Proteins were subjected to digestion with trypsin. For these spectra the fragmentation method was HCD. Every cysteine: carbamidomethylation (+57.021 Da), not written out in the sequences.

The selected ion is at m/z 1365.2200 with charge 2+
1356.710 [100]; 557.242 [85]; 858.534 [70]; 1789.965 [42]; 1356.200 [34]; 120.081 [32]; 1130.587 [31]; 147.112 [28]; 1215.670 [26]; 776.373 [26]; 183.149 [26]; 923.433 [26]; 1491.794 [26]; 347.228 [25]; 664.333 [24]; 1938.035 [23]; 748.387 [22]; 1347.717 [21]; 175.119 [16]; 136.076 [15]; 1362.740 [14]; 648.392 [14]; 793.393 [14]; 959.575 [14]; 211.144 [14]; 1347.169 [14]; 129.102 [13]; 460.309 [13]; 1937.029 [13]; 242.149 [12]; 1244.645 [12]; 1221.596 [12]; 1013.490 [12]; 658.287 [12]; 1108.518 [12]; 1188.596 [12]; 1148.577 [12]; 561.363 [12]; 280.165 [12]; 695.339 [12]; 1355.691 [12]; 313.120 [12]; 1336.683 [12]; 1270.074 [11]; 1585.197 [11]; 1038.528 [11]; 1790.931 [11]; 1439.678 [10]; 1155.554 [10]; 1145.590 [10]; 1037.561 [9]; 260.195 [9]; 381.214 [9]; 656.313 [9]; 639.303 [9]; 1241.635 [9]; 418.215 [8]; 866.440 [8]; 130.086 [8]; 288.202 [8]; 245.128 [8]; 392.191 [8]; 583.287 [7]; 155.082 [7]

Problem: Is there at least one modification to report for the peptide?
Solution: No.

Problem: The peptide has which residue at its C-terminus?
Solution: That is lysine (K).

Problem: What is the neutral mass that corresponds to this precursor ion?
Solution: Multiplying (m/z − 1.00728) by 2 gives a neutral mass of 2728.425 Da.

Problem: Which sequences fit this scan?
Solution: QILDWHFANLEFANATPLSTLSLK, 99%

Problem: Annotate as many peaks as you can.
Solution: 120.08: immonium F, 129.10: y1-H2O, 130.09: y1-NH3, 147.11: y1, 183.15: internal PL-CO, 211.14: internal PL, 242.15: b2, 260.20: y2, 347.23: y3, 460.31: y4, 561.36: y5, 639.30: b5-NH3, 648.39: y6, 776.37: b6-NH3, 793.39: b6, 858.53: y8, 923.43: b7-NH3, 959.58: y9, 1037.56: y19++, 1108.52: b9-NH3, 1130.59: y20++, 1215.67: y12, 1221.60: b10-NH3, 1244.65: y22++, 1356.20: parent-H2O++, 1356.71: parent-NH3++, 1362.74: y13, 1491.79: y14, 1789.97: y17, 1937.03: y18, 1938.04: y18 13C

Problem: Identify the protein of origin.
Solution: Lysine-specific histone demethylase 1A (KDM1A, O60341), residues 527 to 550.

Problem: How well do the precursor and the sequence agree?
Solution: Theoretical m/z = 1365.2185, thus error = +1.1 ppm.

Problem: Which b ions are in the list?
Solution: b2 and b6.

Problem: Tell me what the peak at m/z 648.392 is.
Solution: That peak, m/z 648.392, is y6: the last 6 residues (STLSLK), charge 1+.